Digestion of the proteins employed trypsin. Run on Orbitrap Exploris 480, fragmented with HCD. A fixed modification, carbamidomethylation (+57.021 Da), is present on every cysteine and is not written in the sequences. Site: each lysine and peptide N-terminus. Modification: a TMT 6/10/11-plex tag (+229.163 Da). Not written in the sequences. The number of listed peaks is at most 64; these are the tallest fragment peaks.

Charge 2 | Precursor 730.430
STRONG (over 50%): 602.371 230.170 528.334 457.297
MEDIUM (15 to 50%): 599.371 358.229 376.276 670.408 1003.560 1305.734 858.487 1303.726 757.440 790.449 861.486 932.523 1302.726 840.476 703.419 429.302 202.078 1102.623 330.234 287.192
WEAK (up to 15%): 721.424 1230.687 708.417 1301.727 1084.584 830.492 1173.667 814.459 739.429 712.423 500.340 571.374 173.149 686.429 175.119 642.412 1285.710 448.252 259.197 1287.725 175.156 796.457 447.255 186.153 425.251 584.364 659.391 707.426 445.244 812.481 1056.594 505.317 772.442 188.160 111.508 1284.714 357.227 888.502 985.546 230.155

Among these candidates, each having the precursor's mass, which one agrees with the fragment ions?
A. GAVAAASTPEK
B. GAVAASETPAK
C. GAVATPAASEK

A, GAVAAASTPEK. The number of matched b and y ions is 19 for A, 12 for B and 11 for C.

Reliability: 99%
Peak labels: 230.170 [tag ion] | 259.197 [a1] | 287.192 [b1] | 330.234 [a2] | 358.229 [b2] | 376.276 [y1] | 429.302 [a3] | 457.297 [b3] | 500.340 [a4] | 505.317 [y2] | 528.334 [b4] | 571.374 [a5] | 584.364 [y3-H2O] | 599.371 [b5] | 602.371 [y3] | 642.412 [a6] | 670.408 [b6] | 703.419 [y4] | 721.424 [prec-H2O++] | 739.429 [b7-H2O] | 757.440 [b7] | 772.442 [y5-H2O] | 790.449 [y5] | 830.492 [a8] | 840.476 [b8-H2O] | 858.487 [b8] | 861.486 [y6] | 932.523 [y7] | 985.546 [y8-H2O] | 1003.560 [y8] | 1056.594 [a10] | 1084.584 [b10] | 1102.623 [y9] | 1173.667 [y10]